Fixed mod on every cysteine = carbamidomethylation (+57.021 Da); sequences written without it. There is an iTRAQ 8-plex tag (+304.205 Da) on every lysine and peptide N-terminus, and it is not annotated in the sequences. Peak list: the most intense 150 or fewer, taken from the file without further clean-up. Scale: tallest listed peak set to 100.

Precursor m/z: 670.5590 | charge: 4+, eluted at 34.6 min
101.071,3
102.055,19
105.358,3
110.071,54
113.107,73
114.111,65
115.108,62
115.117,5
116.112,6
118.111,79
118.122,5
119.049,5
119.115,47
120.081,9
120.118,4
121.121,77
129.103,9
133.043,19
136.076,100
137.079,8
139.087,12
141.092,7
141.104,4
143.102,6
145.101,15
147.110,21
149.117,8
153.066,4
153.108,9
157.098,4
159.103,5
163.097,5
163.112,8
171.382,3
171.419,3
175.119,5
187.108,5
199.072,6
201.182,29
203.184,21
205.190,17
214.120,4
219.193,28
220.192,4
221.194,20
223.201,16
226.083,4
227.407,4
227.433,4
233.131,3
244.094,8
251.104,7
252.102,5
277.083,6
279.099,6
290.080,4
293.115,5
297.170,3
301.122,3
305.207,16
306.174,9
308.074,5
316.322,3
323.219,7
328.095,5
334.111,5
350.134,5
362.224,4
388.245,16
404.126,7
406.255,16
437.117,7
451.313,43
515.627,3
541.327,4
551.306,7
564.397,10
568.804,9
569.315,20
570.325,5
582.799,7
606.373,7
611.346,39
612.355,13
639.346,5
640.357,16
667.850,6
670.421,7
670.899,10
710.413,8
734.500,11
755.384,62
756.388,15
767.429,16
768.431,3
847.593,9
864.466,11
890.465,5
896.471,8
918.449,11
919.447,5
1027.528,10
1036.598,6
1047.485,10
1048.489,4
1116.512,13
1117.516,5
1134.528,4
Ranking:
- TYADYESVNECM[+15.9949]EGVCK	99%
Mods: oxidation on M12
Elemental formula: C98[13C]14H175N27[15N]2O40S3
Monoisotopic mass: 2678.2124 Da
Precursor mass error: -2.0 ppm
Matched intensity: 60%
Backbone bonds with an ion: 12 of 16
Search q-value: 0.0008
Neutral mass: 2678.207 Da
Order not shown by the fragments: V8-M12
Assignments:
ion	m/z
imm(Y)	136.076
tag reporter	118.111
tag reporter	121.121
tag reporter	113.107
tag reporter	114.111
b4	755.384
tag reporter	115.108
tag reporter	119.115
y1	451.313
y2	611.346
b2	569.315
imm(C(cam))	133.043
imm(E)	102.055
y4	767.429
b3	640.357
b1	406.255
b4 M+1	756.388
b7-H2O	1116.512
y2 M+1	612.355
b5	918.449
b6	1047.485
y2 2+	306.174
y3	710.413
y5	896.471
imm(Y) M+1	137.079
b2-H2O	551.306
tag reporter	116.112
b5 M+1	919.447
internal-YAD	350.134
b7-H2O M+1	1117.516
tag reporter	118.122
tag reporter	115.117
b7	1134.528
tag reporter	120.118
a2	541.327
b6 M+1	1048.489
y4 M+1	768.431

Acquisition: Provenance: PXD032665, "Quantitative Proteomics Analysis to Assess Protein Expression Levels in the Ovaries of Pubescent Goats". Species of origin: Capra hircus. Experimental condition: strain: Anhui white goat; material: ovary; itraq mix: prepubertal and pubertal ovaries. The digestion used trypsin. The experiment used Q Exactive HF as its mass spectrometer.